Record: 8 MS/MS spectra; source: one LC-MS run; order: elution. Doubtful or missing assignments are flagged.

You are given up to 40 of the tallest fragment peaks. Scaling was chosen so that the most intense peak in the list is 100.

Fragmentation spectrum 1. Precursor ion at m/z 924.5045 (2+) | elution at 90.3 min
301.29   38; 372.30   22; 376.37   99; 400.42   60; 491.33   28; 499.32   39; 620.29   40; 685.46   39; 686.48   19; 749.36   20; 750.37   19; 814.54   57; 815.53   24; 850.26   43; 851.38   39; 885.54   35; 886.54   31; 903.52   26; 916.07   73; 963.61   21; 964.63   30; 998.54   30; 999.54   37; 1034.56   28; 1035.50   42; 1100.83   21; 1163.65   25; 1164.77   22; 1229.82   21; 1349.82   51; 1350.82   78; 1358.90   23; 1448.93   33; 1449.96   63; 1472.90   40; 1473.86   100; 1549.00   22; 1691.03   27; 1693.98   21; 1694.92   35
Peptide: [+229.1629]-AVVGEEALTQ[+0.9840]EDK[+229.1629]
Estimated probability: 0.98
Modified residues: a TMT 6/10/11-plex tag on the N-terminus, deamidation on Q10 and a TMT 6/10/11-plex tag on K13; Elemental formula: C74[13C]8H136N16[15N]2O29; Cleavages seen: 11 of 12; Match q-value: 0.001; Taxon: Paratrimastix pyriformis; Order taken from the database: G4-E5
Peak labels: 376.37 y1, 400.42 b2, 814.54 b6, 1349.82 y10, 850.26 y5, 620.29 y3, 1472.90 b12, 499.32 b3, 685.46 b5, 301.29 b1, 885.54 b7, 1448.93 y11, 998.54 b8, 491.33 y2, 1034.56 y7, 1163.65 y8, 815.53 b6 13C, 1164.77 y8 13C, 372.30 a2, 963.61 y6, 749.36 y4, 686.48 b5 13C

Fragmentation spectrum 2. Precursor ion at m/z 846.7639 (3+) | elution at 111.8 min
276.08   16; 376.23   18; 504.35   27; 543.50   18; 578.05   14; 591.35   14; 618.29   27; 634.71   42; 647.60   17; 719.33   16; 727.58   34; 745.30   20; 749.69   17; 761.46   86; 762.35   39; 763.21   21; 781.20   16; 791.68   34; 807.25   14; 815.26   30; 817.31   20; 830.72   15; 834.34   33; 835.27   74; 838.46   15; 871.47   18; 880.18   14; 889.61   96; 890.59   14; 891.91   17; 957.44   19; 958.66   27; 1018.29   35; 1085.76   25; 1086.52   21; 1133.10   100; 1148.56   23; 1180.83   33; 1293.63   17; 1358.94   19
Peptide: [+229.1629]-ITM[+15.9949]GLPVGAC[+57.0215]IN[+0.9840]C[+57.0215]ADNTGAK[+229.1629]
Estimated probability: 0.95
Modified residues: a TMT 6/10/11-plex tag on the N-terminus, oxidation on M3, carbamidomethylation on C10, deamidation on N12, carbamidomethylation on C13 and a TMT 6/10/11-plex tag on K20; Elemental formula: C100[13C]8H182N26[15N]2O35S3; Cleavages seen: 10 of 19; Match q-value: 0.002; Taxon: Paratrimastix pyriformis; Order taken from the database: I1-M3, G4-L5, P6-V7, G8-A9, N12-A14, N16-T17, G18-A19
Peak labels: 889.61 y15^2, 761.46 b5, 762.35 b5 13C, 1018.29 b17^2, 791.68 y13^2, 727.58 y11^2, 834.34 y6, 1180.83 y9, 958.66 b16-H2O^2, 504.35 y3, 1085.76 b9, 817.31 b13^2 or y6-NH3, 1358.94 b11, 957.44 b7, 543.50 b9^2, 376.23 y1, 1293.63 y10, 647.60 y10^2, 719.33 y5, 591.35 b3

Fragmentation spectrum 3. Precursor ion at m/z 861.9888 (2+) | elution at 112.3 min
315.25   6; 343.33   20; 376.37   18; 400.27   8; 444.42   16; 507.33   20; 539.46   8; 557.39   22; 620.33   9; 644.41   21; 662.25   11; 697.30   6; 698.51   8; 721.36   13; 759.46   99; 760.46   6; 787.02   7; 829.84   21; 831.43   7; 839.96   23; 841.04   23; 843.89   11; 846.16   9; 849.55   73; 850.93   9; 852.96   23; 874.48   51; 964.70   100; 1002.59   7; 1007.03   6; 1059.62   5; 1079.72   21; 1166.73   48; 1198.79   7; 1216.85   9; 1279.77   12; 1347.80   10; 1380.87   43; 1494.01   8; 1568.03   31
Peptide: [+229.1629]-ITISN[+0.9840]DGATIMK[+229.1629]
Estimated probability: 0.99
Modified residues: a TMT 6/10/11-plex tag on the N-terminus, deamidation on N5 and a TMT 6/10/11-plex tag on K12; Elemental formula: C69[13C]8H133N15[15N]2O24S; Cleavages seen: 10 of 11; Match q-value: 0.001; Taxon: Paratrimastix pyriformis; Order taken from the database: G7-A8
Peak labels: 964.70 y7, 759.46 b5, 849.55 y6, 874.48 b6, 1166.73 y9, 1380.87 y11, 852.96 parent-H2O^2, 557.39 b3, 644.41 b4, 1079.72 y8, 507.33 y2, 343.33 b1, 376.37 y1, 444.42 b2, 721.36 y4, 1279.77 y10, 1347.80 b11, 1216.85 b10, 620.33 y3, 539.46 b3-H2O, 831.43 y6-H2O, 1198.79 b10-H2O, 1002.59 b8, 760.46 b5 13C, 315.25 a1

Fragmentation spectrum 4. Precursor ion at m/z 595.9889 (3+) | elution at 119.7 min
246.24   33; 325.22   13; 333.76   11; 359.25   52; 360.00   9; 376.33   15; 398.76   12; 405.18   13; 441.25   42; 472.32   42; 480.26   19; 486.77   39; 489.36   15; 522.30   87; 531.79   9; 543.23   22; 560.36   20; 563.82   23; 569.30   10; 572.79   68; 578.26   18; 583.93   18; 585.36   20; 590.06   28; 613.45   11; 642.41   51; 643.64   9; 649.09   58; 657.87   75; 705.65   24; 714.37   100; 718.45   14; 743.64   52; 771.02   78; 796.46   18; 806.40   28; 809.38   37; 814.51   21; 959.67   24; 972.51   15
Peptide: [+229.1629]-NYAAC[+57.0215]YATGLLLAR
Estimated probability: 0.99
Modified residues: a TMT 6/10/11-plex tag on the N-terminus and carbamidomethylation on C5; Elemental formula: C77[13C]4H129N20[15N]O22S; Cleavages seen: 11 of 13; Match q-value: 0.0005; Taxon: Paratrimastix pyriformis; Order taken from the database: N1-A3
Peak labels: 714.37 b11^2, 522.30 b7^2, 771.02 b12^2, 657.87 b10^2, 572.79 b8^2, 649.09 b10-H2O^2, 359.25 y3, 642.41 y6, 472.32 y4, 809.38 b5, 246.24 y2, 806.40 b13^2, 590.06 parent-H2O^3, 563.82 b8-H2O^2, 814.51 y8, 560.36 b3-H2O or y10-H2O^2, 585.36 y5, 480.26 y9-H2O^2, 796.46 y8-H2O, 578.26 b3, 972.51 b6, 489.36 y9^2 or b2-H2O, 405.18 b5^2, 325.22 b4^2, 398.76 y8-H2O^2, 569.30 y10^2

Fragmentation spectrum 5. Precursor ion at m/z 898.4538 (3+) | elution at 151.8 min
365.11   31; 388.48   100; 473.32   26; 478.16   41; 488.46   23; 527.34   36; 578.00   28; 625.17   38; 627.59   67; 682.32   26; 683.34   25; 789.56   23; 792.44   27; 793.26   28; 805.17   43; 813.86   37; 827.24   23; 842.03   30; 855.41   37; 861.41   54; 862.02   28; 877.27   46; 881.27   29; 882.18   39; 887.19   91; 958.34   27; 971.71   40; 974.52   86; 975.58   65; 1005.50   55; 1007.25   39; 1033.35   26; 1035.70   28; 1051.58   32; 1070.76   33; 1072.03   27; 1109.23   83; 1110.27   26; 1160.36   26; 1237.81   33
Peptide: [+229.1629]-GTPPPPPTPTVADYDFEGFLW[+3.9949]R
Estimated probability: 0.40
Peak labels: 974.52 b8, 975.58 b8 13C, 478.16 y3, 625.17 y4, 855.41 b7-H2O, 365.11 y2, 793.26 y6-H2O, 958.34 y7, 682.32 y5

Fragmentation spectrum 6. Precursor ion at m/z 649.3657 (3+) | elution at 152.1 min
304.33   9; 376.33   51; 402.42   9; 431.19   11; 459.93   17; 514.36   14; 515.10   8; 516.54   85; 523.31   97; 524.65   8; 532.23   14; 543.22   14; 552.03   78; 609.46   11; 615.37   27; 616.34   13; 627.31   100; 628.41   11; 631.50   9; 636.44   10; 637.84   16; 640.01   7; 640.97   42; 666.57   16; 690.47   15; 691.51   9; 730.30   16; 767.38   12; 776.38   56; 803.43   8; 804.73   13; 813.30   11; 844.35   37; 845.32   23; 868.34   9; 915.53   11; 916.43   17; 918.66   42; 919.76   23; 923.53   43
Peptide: [+229.1629]-VTLFLN[+0.9840]LANDPTIER
Estimated probability: 0.95
Modified residues: a TMT 6/10/11-plex tag on the N-terminus and deamidation on N6; Elemental formula: C85[13C]4H145N20[15N]O27; Cleavages seen: 8 of 14; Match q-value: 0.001; Taxon: Paratrimastix pyriformis; Order taken from the database: V1-F4, P11-I13, E14-R15
Peak labels: 516.54 b7^2, 552.03 b8^2, 918.66 b6, 844.35 y7, 615.37 y5, 845.32 y7 13C, 919.76 b6 13C, 666.57 b10^2, 730.30 y6, 690.47 b4, 616.34 y5 13C, 915.53 y8, 402.42 a2 or b5^2, 304.33 y2, 691.51 b4 13C, 803.43 b5, 515.10 y9^2

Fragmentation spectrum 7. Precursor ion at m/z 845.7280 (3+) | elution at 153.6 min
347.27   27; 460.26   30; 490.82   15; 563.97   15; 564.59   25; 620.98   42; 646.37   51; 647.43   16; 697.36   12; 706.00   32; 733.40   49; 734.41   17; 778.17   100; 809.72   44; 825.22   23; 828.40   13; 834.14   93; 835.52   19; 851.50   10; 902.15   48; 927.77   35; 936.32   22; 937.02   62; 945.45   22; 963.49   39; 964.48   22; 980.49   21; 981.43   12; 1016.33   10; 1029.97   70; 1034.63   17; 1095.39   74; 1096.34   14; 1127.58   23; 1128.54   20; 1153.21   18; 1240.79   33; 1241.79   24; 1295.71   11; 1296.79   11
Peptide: [+229.1629]-DTN[+0.9840]GSQFFIC[+57.0215]TAETSWLDGR
Estimated probability: 0.75
Competing matches: [+229.1629]-DTNGSQ[+0.9840]FFIC[+57.0215]TAETSWLDGR, probability 0.15
Taxon: Paratrimastix pyriformis
Peak labels (best match): 778.17 y13^2 or b12-H2O^2, 1095.39 b17^2, 646.37 y5, 733.40 y6, 902.15 b14^2, 620.98 b9^2, 963.49 y8, 1240.79 b9, 460.26 y4, 347.27 y3, 1241.79 b9 13C, 1127.58 b8, 945.45 b15^2 or y8-H2O, 964.48 y8 13C, 980.49 b7, 1128.54 b8 13C, 1034.63 y9, 734.41 y6 13C, 647.43 y5 13C, 490.82 b7^2, 981.43 b7 13C, 1296.79 y11 13C, 1295.71 y11, 851.50 b13^2

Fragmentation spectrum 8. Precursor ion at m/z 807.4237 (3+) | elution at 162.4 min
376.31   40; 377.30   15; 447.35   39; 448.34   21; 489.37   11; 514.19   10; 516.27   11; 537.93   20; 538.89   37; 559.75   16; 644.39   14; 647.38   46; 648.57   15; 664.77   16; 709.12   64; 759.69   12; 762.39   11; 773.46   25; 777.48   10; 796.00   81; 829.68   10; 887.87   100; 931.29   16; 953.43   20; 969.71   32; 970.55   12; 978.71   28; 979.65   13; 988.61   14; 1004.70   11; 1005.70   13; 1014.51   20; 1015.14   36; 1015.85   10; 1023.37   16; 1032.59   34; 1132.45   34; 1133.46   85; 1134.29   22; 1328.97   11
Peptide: [+229.1629]-QSAPC[+57.0215]VLFFDELDSIAK[+229.1629] with a sodium ion in place of a proton (+21.982 Da) (unlocalised)
Estimated probability: 0.90
Taxon: Paratrimastix pyriformis
Peak labels: 887.87 b13^2, 709.12 b10^2, 647.38 y4, 376.31 y1, 447.35 y2, 1132.45 b8, 978.71 b15-H2O^2, 773.46 b5 or b11^2, 953.43 y14^2, 931.29 b14^2, 1023.37 b16^2 or y16-H2O^2, 648.57 y4 13C, 377.30 y1 13C, 988.61 y15^2, 1004.70 y7, 516.27 b3, 762.39 y5

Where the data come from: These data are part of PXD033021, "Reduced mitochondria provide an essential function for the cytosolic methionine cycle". Sample origin: Paratrimastix pyriformis. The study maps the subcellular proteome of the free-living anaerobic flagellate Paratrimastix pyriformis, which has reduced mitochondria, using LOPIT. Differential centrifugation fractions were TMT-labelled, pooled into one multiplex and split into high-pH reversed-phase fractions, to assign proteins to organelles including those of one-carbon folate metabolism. Recorded for this sample: material: cells; tmt channels: differential centrifugation subcellular fractions (LOPIT). For digestion, trypsin was used. Fragmentation by CID; spectra measured on Orbitrap Fusion. The fragment scans are low resolution (about ±0.5 m/z).